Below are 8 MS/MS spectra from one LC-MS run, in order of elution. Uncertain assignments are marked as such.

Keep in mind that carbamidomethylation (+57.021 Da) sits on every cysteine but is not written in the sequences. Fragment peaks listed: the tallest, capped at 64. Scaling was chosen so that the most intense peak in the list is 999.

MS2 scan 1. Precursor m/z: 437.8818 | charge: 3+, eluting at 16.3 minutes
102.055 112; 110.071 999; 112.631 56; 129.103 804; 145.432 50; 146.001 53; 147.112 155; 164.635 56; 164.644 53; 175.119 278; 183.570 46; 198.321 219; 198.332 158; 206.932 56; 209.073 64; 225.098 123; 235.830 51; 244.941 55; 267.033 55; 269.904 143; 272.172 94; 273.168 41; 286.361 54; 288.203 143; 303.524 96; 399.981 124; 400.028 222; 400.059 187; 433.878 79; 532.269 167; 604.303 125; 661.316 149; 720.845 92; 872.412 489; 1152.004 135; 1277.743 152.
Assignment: HSSKPNEDELR 0.99
Peaks accounted for: 175.119 y1, 288.203 y2, 532.269 y4, 661.316 y5, 872.412 y7, 225.098 b2, 102.055 E immonium, 110.071 H immonium

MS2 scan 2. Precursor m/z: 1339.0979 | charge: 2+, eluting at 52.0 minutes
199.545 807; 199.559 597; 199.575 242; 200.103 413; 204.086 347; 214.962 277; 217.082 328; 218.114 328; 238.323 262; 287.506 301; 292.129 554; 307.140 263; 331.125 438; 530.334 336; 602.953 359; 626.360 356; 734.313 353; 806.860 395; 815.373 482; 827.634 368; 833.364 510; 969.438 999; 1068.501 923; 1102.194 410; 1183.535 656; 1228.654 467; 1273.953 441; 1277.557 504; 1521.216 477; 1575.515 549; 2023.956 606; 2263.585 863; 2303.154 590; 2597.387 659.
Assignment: TDNPGTFVHVDWTGHGGSAASTTYQA 0.60
Peaks accounted for: 218.114 y2, 217.082 b2, 331.125 b3, 969.438 b9, 1068.501 b10, 1183.535 b11, 200.103 y2-H2O

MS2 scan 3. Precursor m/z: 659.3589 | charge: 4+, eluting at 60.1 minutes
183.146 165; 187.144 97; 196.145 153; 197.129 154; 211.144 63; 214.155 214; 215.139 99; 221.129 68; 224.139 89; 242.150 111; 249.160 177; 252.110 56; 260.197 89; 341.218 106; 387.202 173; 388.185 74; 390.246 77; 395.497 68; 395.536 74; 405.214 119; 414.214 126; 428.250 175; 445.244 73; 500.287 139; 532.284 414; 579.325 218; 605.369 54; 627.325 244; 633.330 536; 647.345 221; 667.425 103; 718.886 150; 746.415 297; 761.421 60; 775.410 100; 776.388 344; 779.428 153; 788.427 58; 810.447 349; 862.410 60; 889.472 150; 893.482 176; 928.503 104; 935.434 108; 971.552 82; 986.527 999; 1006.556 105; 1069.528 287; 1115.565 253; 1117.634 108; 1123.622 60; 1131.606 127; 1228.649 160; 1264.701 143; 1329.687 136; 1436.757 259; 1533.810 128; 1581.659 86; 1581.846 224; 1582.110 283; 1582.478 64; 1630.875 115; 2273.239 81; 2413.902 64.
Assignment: QIYIPPELITHTIEPIEQESKR 0.90
Peaks accounted for: 390.246 y3, 647.345 y5, 776.388 y6, 889.472 y7, 445.244 y7 2+, 986.527 y8, 1115.565 y9, 1228.649 y10, 1329.687 y11, 242.150 b2, 405.214 b3, 224.139 b2-H2O, 387.202 b3-H2O, 388.185 b3-NH3, 500.287 b4-H2O, 1630.875 b14-H2O, 214.155 a2

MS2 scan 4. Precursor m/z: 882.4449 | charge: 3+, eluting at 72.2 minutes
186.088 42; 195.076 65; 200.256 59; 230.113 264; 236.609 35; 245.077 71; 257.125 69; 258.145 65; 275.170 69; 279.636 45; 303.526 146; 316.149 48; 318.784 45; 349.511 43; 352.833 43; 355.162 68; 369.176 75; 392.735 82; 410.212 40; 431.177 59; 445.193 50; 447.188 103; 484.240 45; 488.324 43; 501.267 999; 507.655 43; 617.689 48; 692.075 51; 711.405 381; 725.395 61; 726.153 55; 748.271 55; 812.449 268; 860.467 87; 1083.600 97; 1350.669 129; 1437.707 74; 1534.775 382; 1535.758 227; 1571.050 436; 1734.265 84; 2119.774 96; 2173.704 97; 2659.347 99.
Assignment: LSDEVAEIETSLM[Oxidation]QGTLTPIPEQK 0.90
Peaks accounted for: 275.170 y2, 501.267 y4, 711.405 y6, 812.449 y7, 1083.600 y10, 316.149 b3, 445.193 b4, 258.145 y2-NH3, 484.240 y4-NH3, 355.162 PEQ internal, 431.177 SDEV internal

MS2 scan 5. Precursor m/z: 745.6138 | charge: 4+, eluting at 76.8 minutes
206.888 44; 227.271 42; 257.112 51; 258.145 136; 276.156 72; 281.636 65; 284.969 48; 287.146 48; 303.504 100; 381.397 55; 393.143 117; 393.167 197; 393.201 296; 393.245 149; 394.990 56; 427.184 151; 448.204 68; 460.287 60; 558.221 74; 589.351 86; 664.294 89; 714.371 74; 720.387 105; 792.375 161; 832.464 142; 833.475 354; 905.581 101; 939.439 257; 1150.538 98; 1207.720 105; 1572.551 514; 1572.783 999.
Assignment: [Acetyl]-VDLSEKDLNDVHEMFLLFDTKGDEK 0.90
Peaks accounted for: 276.156 y2, 448.204 y4, 792.375 y7, 939.439 y8, 1572.783 y13, 257.112 b2, 714.371 b6, 258.145 y2-H2O

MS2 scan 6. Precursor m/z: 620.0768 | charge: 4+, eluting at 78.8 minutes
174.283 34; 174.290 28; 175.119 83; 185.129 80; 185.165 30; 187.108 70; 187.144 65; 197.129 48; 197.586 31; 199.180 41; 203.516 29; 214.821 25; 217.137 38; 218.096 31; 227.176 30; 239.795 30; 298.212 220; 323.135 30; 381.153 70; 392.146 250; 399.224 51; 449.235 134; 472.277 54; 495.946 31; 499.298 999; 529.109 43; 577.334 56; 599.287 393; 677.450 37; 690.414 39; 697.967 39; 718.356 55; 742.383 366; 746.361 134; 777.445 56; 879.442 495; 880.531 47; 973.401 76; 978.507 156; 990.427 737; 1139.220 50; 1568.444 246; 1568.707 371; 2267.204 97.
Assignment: VRDNNFEDVLALLVHGADPNLR 0.90
Peaks accounted for: 175.119 y1, 499.298 y4, 742.383 y7, 879.442 y8, 978.507 y9, 599.287 b5, 746.361 b6, 990.427 b8, 973.401 b8-NH3, 185.129 LA internal, 199.180 LL-CO internal, 227.176 LL internal, 298.212 LAL internal, 381.153 HGAD internal, 392.146 FED internal, 399.224 DVLA internal

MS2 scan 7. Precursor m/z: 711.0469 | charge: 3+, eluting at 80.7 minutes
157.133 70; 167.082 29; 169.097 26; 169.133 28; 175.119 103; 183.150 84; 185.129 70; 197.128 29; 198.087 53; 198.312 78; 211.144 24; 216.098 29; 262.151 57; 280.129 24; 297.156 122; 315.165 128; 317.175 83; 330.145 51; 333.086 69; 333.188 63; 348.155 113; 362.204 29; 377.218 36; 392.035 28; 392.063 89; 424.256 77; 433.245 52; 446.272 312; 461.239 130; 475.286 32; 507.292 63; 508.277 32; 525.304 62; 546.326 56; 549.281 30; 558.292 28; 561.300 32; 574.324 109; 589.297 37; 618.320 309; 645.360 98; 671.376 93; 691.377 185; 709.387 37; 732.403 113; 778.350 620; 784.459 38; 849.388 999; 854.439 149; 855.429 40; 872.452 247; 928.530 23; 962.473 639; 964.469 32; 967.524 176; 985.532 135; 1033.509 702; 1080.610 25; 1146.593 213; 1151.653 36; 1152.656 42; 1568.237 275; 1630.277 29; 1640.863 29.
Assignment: QSVPIPSYLIAIACGDLASR 0.99
Peaks accounted for: 175.119 y1, 262.151 y2, 333.188 y3, 446.272 y4, 561.300 y5, 618.320 y6, 778.350 y7, 849.388 y8, 962.473 y9, 1033.509 y10, 1146.593 y11, 216.098 b2, 315.165 b3, 525.304 b5, 709.387 b7, 872.452 b8, 985.532 b9, 198.087 b2-H2O, 297.156 b3-H2O, 507.292 b5-H2O, 508.277 b5-NH3, 691.377 b7-H2O, 854.439 b8-H2O, 855.429 b8-NH3, 967.524 b9-H2O, 1080.610 b10-H2O, 1151.653 b11-H2O, 157.133 IA-CO internal, 169.133 VP-CO internal, 183.150 PI-CO internal, 185.129 IA internal, 197.128 VP internal, 211.144 PI internal, 330.145 PSY-H2O internal, 333.086 CGD internal, 348.155 PSY internal, 461.239 IPSY internal, 558.292 PIPSY internal, 574.324 PSYLI internal, 645.360 PSYLIA internal, 671.376 PIPSYL internal, 1152.656 b11-H2O isotope

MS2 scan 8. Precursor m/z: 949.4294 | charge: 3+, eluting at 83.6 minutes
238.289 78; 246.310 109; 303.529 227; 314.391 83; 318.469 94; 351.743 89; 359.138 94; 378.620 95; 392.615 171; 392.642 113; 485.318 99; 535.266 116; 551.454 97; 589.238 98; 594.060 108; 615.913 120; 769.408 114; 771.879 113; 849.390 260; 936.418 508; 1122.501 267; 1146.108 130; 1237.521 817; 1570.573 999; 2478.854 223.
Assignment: IGPYCYSELLNDAIDWSNAESICR 0.60
Peaks accounted for: 535.266 y4, 849.390 y7, 936.418 y8, 1122.501 y9, 1237.521 y10

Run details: Organism: Schistosoma mansoni. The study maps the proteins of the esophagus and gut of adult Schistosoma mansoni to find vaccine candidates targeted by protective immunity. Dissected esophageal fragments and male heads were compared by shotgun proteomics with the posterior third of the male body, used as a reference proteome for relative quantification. Recorded for this sample: material: esophageal fragment; time: adult, 45 days after mouse infection. Peptides were generated by digestion with trypsin.